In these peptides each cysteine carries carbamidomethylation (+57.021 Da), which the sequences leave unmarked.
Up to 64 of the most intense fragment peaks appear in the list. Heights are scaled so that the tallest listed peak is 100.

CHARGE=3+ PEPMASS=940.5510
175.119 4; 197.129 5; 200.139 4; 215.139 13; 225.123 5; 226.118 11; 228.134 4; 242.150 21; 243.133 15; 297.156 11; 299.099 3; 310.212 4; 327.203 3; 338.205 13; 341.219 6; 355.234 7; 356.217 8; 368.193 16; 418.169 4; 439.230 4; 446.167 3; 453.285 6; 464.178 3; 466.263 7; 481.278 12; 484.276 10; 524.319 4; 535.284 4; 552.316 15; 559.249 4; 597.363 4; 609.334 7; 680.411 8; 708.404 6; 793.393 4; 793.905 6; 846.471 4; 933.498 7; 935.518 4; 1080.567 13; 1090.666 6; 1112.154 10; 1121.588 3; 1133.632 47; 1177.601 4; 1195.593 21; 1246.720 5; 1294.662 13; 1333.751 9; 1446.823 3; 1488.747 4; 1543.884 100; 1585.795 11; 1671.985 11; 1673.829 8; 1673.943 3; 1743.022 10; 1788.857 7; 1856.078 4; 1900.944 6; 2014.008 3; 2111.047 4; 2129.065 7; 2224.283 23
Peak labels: 175.12 (y1), 609.33 (y5), 708.40 (y6), 935.52 (y8), 1133.63 (y10), 1246.72 (y11), 1333.75 (y12), 1446.82 (y13), 1543.88 (y14), 1671.99 (y15), 1743.02 (y16), 1856.08 (y17), 1112.15 (y21(2+)), 243.13 (b2), 356.22 (b3), 484.28 (b4), 597.36 (b5), 225.12 (b2-18), 338.21 (b3-18), 466.26 (b4-18), 215.14 (a2), 200.14 (internal AK), 226.12 (internal PQ), 228.13 (internal NL), 242.15 (internal LQ), 297.16 (internal PQA), 327.20 (internal NLV), 355.23 (internal LLQ), 368.19 (internal PQAA), 481.28 (internal PQAAL), 552.32 (internal PQAALA)
Peptide: ELLQIPQAALAKPISIPTNLVSLFSR
Assignment confidence: secure, 99%
Runners-up: none in contention
PTMs: none
Precursor neutral mass: 2818.631 Da
Residues the ladder does not order: E1-L2, P6-A9, P17-T18, N19-L20, S22-S25

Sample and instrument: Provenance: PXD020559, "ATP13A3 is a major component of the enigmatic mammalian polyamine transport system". organism=Cricetulus griseus. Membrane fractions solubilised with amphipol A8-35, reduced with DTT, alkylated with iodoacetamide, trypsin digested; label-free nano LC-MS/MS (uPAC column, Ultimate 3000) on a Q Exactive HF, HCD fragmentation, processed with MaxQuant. Sample details: strain: CHO cells; material: cells; extract: membrane fraction. Proteins were proteolysed with trypsin. MS/MS acquired on Q Exactive HF. The peak lists were processed by MaxQuant, which moves fragments of known charge to their 1+ m/z.